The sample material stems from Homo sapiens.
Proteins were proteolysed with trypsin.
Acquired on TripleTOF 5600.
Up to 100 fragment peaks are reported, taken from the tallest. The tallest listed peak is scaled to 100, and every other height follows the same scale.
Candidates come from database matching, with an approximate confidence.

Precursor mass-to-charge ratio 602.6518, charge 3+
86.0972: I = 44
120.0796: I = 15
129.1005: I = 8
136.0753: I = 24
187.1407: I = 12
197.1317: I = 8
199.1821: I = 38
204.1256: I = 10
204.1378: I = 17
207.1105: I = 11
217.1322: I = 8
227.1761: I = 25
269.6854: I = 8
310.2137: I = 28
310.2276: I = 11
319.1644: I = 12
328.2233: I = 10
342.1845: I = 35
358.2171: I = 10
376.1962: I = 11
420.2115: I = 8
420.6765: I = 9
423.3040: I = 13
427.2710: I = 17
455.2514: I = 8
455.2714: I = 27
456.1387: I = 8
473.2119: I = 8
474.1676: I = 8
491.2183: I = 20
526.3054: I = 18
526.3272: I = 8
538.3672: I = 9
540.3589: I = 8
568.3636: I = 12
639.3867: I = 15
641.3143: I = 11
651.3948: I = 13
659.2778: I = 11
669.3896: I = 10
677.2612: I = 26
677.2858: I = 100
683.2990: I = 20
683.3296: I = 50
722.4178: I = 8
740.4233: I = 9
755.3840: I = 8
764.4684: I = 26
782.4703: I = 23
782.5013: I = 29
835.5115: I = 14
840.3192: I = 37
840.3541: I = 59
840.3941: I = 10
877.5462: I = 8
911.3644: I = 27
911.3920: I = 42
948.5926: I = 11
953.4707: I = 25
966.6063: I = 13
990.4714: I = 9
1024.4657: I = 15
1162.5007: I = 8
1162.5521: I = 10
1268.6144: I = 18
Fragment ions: 204.1378 (y2) | 319.1644 (y3) | 491.2183 (y5) | 677.2858 (y7) | 840.3541 (y8) | 420.6765 (y8^2) | 911.3644 (y9) | 1024.4657 (y10) | 1268.6144 (y12) | 683.3296 (y13^2) | 227.1761 (b2) | 328.2233 (b3) | 538.3672 (b5) | 782.4703 (b7) | 966.6063 (b9) | 473.2119 (y5-H2O) | 659.2778 (y7-H2O) | 310.2137 (b3-H2O) | 423.3040 (b4-H2O) | 764.4684 (b7-H2O) | 877.5462 (b8-H2O) | 948.5926 (b9-H2O) | 199.1821 (a2) | 342.1845 (internal PPF) | 358.2171 (internal PFL) | 455.2714 (internal IPPF) | 526.3054 (internal PPFLA) | 86.0972 (immonium L/I) | 120.0796 (immonium F) | 136.0753 (immonium Y)
Likeliest peptide: IITIPPFLAYGEDGDGK 99%
PTMs: none
Theoretical neutral mass: 1804.9247 Da
Precursor mass error: +4.9 ppm
Explained intensity: 61%
Protein match: Peptidyl-prolyl cis-trans isomerase FKBP9 (FKBP9, O95302)
Protein positions: 220-236
Protein's organism: Homo sapiens
Neutral mass: 1804.934 Da
Order not shown by the fragments: P6-F7, G11-E12, D13-G14, G16-K17